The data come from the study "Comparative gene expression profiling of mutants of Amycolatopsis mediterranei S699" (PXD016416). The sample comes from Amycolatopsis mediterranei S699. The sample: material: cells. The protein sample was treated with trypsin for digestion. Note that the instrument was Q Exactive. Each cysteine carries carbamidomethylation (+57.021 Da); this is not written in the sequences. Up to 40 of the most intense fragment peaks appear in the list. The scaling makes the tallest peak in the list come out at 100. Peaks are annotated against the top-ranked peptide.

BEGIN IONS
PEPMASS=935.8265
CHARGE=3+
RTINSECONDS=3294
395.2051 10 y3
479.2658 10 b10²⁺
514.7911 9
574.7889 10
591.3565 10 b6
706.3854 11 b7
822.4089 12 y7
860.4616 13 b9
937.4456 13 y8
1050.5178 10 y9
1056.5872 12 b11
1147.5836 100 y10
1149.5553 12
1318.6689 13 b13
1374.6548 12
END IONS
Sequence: VLAGHIDPGPVFDLNLPLDQVAEGYR
Match confidence: 90%
PTMs: none | Calculated monoisotopic mass: 2804.4497 Da | Error: +2.8 ppm | Matched intensity: 83% | Cleavages seen: 11 of 25 | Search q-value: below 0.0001 | From protein: Threonine dehydrogenase and related Zn-dependent dehydrogenase (RAM_18960, A0A9R0NX71) | Location: 299-324 | Species: Amycolatopsis mediterranei | Neutral mass: 2804.458 Da